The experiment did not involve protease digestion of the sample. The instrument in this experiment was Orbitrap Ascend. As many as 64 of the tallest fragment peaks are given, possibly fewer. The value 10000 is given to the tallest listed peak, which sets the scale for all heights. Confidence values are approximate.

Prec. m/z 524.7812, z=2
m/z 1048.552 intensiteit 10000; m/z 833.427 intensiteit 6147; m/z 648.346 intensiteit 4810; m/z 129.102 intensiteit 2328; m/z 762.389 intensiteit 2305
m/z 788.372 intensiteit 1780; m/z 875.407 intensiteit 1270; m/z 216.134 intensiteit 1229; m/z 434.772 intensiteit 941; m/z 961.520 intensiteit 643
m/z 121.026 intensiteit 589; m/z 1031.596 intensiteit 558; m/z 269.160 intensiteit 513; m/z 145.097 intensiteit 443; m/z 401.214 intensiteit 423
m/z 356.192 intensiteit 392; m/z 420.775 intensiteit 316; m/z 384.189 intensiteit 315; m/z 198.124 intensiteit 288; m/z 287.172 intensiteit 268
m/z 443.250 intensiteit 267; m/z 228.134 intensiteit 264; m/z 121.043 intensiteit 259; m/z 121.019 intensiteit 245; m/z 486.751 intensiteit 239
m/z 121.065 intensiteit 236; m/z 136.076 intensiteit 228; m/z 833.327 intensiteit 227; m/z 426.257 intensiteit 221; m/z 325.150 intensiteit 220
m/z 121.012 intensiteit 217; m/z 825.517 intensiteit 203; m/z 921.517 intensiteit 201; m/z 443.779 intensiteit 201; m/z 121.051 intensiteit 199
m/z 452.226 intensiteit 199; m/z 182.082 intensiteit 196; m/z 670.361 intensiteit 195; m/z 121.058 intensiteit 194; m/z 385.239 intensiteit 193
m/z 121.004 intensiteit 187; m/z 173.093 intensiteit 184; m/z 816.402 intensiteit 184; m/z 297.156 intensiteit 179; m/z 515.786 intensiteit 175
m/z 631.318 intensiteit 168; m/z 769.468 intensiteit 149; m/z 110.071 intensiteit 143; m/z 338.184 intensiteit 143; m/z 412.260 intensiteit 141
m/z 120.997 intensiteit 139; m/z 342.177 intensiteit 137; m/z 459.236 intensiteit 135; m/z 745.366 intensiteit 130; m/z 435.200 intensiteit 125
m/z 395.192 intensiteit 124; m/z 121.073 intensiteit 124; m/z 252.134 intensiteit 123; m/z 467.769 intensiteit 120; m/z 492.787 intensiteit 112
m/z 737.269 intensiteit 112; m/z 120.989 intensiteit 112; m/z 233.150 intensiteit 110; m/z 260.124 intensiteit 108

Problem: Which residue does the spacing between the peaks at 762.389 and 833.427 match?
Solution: A gap of 71.038 fits alanine (A), residue mass 71.037.

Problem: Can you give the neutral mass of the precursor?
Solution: 1047.548 Da, where the mass equals 2 times (m/z − 1.00728).

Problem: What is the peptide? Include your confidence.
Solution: SKANPVNRY
Estimated probability: 0.99

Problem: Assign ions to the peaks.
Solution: 136.08 immonium Y, 182.08 y1, 198.12 b2-H2O, 216.13 b2, 269.16 b3-H2O, 287.17 b3, 338.18 y2, 356.19 b7++, 384.19 b4-NH3, 401.21 b4, 435.20 y3-NH3, 452.23 y3, 631.32 y5-NH3, 648.35 y5, 745.37 y6-NH3, 762.39 y6, 816.40 y7-NH3, 833.43 y7, 961.52 y8, 1048.55 prec